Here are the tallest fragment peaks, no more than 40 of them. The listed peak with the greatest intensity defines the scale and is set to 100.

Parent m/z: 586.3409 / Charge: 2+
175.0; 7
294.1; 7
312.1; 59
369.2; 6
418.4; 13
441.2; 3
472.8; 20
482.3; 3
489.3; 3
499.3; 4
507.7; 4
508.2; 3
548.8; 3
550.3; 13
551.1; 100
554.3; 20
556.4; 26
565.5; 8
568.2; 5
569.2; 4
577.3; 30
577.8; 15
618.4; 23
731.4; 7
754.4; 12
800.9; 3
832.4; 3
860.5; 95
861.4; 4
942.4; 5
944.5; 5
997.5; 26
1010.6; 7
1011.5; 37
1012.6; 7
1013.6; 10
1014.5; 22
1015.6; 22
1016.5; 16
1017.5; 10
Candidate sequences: {"(+304.21)-LAEIEHR": 0.99}
Calculated monoisotopic mass: 1170.6682 Da
Matched intensity: 47%
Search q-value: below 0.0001
Precursor neutral mass: 1170.667 Da
Marked peaks: 860.5 b5 | 312.1 y2 | 577.3 precursor-H2O++ | 997.5 b6 | 618.4 b3 | 554.3 y4 | 418.4 b1 | 754.4 y6 | 175.0 y1 | 731.4 b4 | 294.1 y2-H2O | 499.3 b6++ | 861.4 b5 M+1 | 489.3 b2 | 832.4 a5 | 441.2 y3

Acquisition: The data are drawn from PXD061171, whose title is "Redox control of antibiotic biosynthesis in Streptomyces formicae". Sample organism: Streptomyces formicae. Recorded for this sample: material: whole-cell biomass; medium: SFM agar; time: 5 days growth. The peptides result from digestion with trypsin. Precursors were fragmented using CID; instrument: Orbitrap Eclipse. Low-resolution MS/MS; allow 0.5 m/z on fragment masses.